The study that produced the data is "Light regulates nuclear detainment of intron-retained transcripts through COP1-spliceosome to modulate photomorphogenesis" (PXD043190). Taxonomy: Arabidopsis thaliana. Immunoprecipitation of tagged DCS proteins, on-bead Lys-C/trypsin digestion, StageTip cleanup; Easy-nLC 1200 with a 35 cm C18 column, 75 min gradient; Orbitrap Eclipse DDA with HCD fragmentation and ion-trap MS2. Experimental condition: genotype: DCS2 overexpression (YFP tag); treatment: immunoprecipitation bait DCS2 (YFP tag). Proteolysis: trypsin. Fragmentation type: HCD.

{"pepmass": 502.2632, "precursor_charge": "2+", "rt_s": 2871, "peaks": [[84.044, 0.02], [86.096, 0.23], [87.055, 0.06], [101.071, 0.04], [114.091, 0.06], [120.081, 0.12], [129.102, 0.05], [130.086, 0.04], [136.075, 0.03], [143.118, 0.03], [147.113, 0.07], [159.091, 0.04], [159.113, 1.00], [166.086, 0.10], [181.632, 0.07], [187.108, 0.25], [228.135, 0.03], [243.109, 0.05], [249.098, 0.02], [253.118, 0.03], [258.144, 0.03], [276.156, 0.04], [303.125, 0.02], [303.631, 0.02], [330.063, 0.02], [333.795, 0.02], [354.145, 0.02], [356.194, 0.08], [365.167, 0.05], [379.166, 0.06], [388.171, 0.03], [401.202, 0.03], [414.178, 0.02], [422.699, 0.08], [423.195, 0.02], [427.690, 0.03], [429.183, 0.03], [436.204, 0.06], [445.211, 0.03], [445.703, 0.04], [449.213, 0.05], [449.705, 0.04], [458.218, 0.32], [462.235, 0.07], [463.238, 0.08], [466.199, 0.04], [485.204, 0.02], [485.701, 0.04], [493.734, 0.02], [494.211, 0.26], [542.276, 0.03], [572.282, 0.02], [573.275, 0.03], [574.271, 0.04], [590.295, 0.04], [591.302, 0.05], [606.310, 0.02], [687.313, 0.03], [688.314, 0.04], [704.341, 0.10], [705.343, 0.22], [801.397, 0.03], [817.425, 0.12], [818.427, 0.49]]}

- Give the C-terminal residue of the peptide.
  Lysine (K)

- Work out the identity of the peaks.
  147.113 (y1), 276.156 (y2), 462.235 (y3), 590.295 (y4), 704.341 (y5), 817.425 (y6), 187.108 (b2), 129.102 (y1-H2O), 130.086 (y1-NH3), 258.144 (y2-H2O), 445.211 (y3-NH3), 572.282 (y4-H2O), 573.275 (y4-NH3), 687.313 (y5-NH3), 159.113 (a2), 228.135 (int LN), 243.109 (int NQ), 356.194 (int LNQ), 542.276 (int LNQW), 84.044 (imm. E-H2O), 86.096 (imm. L/I), 87.055 (imm. N), 101.071 (imm. Q), 159.091 (imm. W)

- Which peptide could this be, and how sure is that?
  SVLNQWEK
Assignment confidence: 99%
Also possible: nothing close

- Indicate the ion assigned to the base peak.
  m/z 159.113 is a2: the first 2 residues (SV), charge 1+, minus CO.

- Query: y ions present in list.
  y1, y2, y3, y4, y5 and y6.

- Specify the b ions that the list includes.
  b2.